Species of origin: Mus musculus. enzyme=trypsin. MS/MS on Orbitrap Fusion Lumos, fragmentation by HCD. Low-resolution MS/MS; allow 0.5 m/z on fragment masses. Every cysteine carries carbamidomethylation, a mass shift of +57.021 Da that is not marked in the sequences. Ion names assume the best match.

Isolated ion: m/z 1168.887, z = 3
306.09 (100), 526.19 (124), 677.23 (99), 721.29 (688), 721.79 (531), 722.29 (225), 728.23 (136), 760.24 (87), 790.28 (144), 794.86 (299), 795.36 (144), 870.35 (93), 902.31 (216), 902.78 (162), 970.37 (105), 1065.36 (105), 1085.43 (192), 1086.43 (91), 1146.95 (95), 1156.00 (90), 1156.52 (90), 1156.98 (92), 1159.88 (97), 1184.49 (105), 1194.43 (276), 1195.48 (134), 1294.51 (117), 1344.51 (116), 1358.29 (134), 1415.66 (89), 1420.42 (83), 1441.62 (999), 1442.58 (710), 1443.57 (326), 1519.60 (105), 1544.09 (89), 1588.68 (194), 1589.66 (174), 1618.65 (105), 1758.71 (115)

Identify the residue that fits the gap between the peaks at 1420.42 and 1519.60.
Taking the difference yields 99.18, in agreement with valine (V), residue mass 99.07.

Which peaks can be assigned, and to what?
306.09 [b3] | 526.19 [y4] | 677.23 [b6] | 721.29 [y12^2] | 728.23 [y6] | 760.24 [b13^2] | 790.28 [b7] | 794.86 [y13^2] | 902.31 [b16^2] | 970.37 [y8] | 1065.36 [b9] | 1085.43 [y9] | 1086.43 [y9 M+1] | 1146.95 [y20-H2O^2] | 1156.00 [y20^2] | 1184.49 [y10] | 1194.43 [b10] | 1195.48 [b10 M+1] | 1294.51 [y22^2] | 1344.51 [y11] | 1358.29 [y23^2] | 1420.42 [b12] | 1441.62 [y12] | 1442.58 [y12 M+1] | 1519.60 [b13] | 1544.09 [y26^2] | 1588.68 [y13] | 1589.66 [y13 M+1] | 1618.65 [b14] | 1758.71 [y15]

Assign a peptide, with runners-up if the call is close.
TGM(ox)LEELQM(ox)EPEVVQGLFPCVDELSDIHTR
Estimated confidence: 99%

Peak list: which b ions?
b3, b6, b7, b9, b10, b12, b13, b14 and b16.

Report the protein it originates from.
Rho guanine nucleotide exchange factor 2 (Arhgef2, Q60875), residues 264 to 293.

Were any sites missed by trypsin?
No site was missed.

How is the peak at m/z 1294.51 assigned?
m/z 1294.51 corresponds to y22^2, i.e. the last 22 residues (MEPEVVQGLFPCVDELSDIHTR), charge 2+.